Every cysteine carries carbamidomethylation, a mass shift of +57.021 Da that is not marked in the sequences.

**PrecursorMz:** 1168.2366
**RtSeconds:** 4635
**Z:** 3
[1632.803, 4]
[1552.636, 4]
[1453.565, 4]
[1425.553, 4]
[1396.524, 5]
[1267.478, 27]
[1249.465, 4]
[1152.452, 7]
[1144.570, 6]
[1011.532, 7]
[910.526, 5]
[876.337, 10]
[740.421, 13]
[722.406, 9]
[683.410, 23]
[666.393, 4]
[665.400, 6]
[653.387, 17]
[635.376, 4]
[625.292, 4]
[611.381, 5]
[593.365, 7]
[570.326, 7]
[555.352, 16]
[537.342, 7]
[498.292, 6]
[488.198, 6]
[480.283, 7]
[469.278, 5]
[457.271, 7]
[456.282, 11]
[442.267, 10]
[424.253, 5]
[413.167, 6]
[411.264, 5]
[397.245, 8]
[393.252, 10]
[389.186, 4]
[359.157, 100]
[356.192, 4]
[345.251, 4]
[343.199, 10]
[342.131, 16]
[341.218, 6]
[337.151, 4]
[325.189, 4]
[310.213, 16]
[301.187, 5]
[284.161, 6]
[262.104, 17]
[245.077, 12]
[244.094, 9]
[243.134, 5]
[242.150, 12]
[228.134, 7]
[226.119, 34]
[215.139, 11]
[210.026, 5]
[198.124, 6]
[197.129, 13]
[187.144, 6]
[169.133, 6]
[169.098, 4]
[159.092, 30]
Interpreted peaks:
- 262.104: y2 +QD
- 359.157: y3 +P
- 488.198: y4 +E
- 1011.532: y9
- 215.139: b2 +IT
- 456.282: b4 +LQ
- 555.352: b5 +V
- 683.410: b6 +Q
- 244.094: y2-H2O
- 245.077: y2-NH3
- 342.131: y3-NH3
- 197.129: b2-H2O
- 310.213: b3-H2O
- 537.342: b5-H2O
- 665.400: b6-H2O
- 666.393: b6-NH3
- 187.144: a2
- 169.098: int(PA)
- 198.124: int(QP-CO)
- 226.119: int(QP)
- 228.134: int(QV)
- 242.150: int(LQ)
- 243.134: int(IE)
- 284.161: int(VSP)
- 325.189: int(VQP)
- 341.218: int(LQV)
- 343.199: int(TLQ)
- 356.192: int(QVQ)
- 397.245: int(SPVL)
- 411.264: int(PVLT)
- 413.167: int(PADE)
- 442.267: int(TLQV)
- 469.278: int(LQVQ)
- 653.387: int(PVLTIE)
- 159.092: Imm-W
Hits:
1) ITLQVQPADESFNDFEDWVAVSPVLTIEPQD - 0.90
Chemical formula: C158H236N36O54
Bond coverage: 8 of 30
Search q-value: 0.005
Order not fixed by the main ion series: I1-T2, L3-Q4, P7-S22, P23-I27, Q30-D31

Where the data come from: Experimental condition: organism: Diploria labyrinthiformis; material: coral nubbin (tissue with skeleton). The digest was prepared with trypsin. Data were collected on Orbitrap Fusion Lumos.